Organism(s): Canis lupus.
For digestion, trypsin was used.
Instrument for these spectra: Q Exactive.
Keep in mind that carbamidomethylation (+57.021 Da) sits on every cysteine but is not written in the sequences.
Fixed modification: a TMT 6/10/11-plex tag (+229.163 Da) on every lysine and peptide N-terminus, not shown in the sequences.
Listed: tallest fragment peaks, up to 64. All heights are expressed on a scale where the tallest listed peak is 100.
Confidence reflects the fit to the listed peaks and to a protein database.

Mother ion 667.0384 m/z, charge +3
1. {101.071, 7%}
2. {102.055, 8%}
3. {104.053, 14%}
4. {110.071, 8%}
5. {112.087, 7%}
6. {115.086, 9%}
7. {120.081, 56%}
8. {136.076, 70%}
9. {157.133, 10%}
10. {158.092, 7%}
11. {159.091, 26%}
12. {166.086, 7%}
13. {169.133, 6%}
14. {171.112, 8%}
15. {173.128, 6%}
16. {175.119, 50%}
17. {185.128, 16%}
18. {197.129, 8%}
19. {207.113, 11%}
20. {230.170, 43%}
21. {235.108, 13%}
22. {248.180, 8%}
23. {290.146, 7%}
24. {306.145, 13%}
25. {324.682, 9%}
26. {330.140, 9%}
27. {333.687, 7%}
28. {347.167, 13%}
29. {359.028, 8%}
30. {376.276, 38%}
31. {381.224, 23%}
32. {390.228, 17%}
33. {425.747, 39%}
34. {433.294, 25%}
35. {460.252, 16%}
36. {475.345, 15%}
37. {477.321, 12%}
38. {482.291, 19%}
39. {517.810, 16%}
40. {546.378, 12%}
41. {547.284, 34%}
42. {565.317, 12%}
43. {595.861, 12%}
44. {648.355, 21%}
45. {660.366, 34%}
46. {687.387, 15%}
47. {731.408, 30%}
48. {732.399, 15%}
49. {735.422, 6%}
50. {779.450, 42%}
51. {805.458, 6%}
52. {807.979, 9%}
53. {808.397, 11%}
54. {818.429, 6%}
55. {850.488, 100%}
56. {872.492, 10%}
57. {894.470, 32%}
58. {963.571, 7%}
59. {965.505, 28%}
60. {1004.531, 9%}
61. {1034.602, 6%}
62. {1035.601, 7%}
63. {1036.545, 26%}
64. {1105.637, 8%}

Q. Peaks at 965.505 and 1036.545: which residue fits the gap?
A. Gap of 71.040 observed, consistent with residue mass 71.037 for alanine (A).

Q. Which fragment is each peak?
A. y1 = 175.119; y2 = 290.146; y3 = 347.167; y4 = 460.252; y5 = 547.284; y6 = 660.366; y7 = 731.408; y8 = 894.470; y9 = 965.505; y10 = 1036.545; b3 = 565.317; b5 = 779.450; b6 = 850.488; b7 = 963.571; b8 = 1034.602; b9 = 1105.637; y1-NH3 = 158.092; y3-NH3 = 330.140; b4-H2O = 648.355; int. LA-CO = 157.133; int. LG = 171.112; int. LA = 185.128; int. AY-CO = 207.113; int. AY = 235.108; int. AAY = 306.145; imm(R-NH3) = 112.087; imm(F) = 120.081; imm(Y) = 136.076; intact tag = 230.170; b8 isotope = 1035.601

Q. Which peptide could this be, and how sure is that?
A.
  STFTLAIAAYALSLGDR - high, 99%

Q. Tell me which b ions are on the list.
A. b3, b5, b6, b7, b8 and b9.

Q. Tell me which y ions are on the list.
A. y1, y2, y3, y4, y5, y6, y7, y8, y9 and y10.

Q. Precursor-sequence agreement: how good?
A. Expected m/z 667.0402; deviation -2.8 ppm.